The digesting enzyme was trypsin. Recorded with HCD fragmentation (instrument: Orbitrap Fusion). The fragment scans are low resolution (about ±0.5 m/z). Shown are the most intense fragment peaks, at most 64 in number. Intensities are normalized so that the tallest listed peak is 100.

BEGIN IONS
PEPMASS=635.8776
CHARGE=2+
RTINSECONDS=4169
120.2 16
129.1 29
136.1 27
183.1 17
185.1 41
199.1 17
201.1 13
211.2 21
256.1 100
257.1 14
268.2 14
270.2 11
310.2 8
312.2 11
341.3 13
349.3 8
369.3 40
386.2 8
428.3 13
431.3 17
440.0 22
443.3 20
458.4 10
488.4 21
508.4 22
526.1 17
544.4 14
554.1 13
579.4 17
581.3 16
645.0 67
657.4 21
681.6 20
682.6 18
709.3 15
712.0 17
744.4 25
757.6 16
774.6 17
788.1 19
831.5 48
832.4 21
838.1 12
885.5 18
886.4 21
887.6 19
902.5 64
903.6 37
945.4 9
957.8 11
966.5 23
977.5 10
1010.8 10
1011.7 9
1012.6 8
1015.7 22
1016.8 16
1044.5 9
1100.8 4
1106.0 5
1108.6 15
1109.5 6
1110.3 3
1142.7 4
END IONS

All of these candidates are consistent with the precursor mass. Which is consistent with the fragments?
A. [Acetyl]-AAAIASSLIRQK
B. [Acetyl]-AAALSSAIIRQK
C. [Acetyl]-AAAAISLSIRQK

Candidate A, [Acetyl]-AAAIASSLIRQK. How many b and y ions match? 13 for A, 10 for B and 10 for C.

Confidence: 0.99
Peak assignments: b3 256.1; y8 902.5; y7 831.5; b2 185.1; b4 369.3; y8 iso1 903.6; y1-18 129.1; y6 744.4; y9(2+) 508.4; y9 1015.7; y5 657.4; y7 iso1 832.4; y8-17 885.5; y3 431.3; y11(2+) 579.4; y9 iso1 1016.8; b8-18 709.3; y4 544.4; a4 341.3